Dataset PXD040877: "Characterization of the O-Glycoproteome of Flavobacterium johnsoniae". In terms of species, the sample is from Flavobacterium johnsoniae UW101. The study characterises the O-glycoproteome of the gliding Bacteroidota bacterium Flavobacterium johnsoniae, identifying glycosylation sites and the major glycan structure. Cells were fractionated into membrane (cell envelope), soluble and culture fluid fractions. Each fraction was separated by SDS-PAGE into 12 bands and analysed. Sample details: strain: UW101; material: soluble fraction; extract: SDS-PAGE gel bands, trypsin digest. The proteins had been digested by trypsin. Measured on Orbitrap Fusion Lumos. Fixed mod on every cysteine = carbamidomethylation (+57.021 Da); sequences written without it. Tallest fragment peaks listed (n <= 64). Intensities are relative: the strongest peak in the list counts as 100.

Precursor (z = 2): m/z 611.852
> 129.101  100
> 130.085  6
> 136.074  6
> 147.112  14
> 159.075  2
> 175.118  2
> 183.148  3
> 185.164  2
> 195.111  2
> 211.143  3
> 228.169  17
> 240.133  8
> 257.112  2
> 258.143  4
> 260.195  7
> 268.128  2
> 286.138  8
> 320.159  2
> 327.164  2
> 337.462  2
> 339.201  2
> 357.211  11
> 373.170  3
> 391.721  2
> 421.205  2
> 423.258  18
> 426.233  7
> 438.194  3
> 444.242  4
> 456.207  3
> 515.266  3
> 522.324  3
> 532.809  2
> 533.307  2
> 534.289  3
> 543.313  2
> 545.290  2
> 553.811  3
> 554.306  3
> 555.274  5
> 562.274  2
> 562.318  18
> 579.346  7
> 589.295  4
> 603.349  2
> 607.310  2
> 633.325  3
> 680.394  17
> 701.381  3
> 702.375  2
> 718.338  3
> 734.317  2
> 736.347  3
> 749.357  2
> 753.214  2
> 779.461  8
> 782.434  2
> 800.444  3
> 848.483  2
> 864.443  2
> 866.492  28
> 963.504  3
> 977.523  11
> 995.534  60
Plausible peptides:
1. VKESVTGVYLK - very strong
Molecular formula: C56H95N13O17
Intensity explained: 82%
Bond coverage: 10 of 10
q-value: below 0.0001
Source protein: UvrABC system protein A (Fjoh_2429, A5FH69)
Protein positions: 918-928
Peak identities: y1-H2O at 129.101 | y1-NH3 at 130.085 | Y immonium at 136.074 | y1 at 147.112 | int(TG) at 159.075 | b2-NH3 at 211.143 | b2 at 228.169 | int(KE-H2O) at 240.133 | int(KE) at 258.143 | y2 at 260.195 | int(GVY) at 320.159 | b3-H2O at 339.201 | b3 at 357.211 | b8-H2O(2+) at 391.721 | int(TGVY) at 421.205 | y3 at 423.258 | b4-H2O at 426.233 | b4 at 444.242 | y4 at 522.324 | b5 at 543.313 | y10(2+) at 562.318 | y5 at 579.346 | y6 at 680.394 | b7 at 701.381 | y7 at 779.461 | b8-H2O at 782.434 | b8 at 800.444 | y8-H2O at 848.483 | y8 at 866.492 | b9 at 963.504 | y9-H2O at 977.523 | y9 at 995.534